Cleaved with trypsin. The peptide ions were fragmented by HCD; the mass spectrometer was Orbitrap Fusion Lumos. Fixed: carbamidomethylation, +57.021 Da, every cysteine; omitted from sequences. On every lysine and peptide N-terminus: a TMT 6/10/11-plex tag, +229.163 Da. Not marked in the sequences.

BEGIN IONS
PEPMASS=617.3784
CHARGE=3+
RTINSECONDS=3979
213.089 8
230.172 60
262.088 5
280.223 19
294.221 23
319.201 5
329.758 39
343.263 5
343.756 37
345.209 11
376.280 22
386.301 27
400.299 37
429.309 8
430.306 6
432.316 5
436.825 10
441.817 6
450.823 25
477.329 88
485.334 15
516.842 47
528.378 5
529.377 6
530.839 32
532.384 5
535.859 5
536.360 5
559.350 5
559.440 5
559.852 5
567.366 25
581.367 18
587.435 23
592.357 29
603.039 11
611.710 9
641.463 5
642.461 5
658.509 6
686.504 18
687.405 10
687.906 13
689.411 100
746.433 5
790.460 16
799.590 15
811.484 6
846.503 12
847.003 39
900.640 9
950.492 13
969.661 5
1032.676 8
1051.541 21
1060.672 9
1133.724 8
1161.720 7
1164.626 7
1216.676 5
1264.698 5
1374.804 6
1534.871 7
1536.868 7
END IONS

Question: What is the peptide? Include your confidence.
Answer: KVITCTPDTK
Confidence in the match: 99%
Competing matches: n/a

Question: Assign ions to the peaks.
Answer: 213.089 internal PD; 230.172 intact tag; 262.088 internal TC; 294.221 b1(2+); 343.756 b2(2+); 345.209 y4(2+); 376.280 y1; 400.299 b3(2+); 441.817 b4-H2O(2+); 450.823 b4(2+); 477.329 y2; 530.839 b5(2+); 559.440 a1; 581.367 b6(2+); 587.435 b1; 592.357 y3; 611.710 parent-NH3(3+); 658.509 a2; 686.504 b2; 687.405 b8(2+); 687.906 b8(2+) 13C; 689.411 y4; 790.460 y5; 799.590 b3; 900.640 b4; 950.492 y6; 1032.676 a5; 1051.541 y7; 1060.672 b5; 1133.724 a6; 1161.720 b6; 1164.626 y8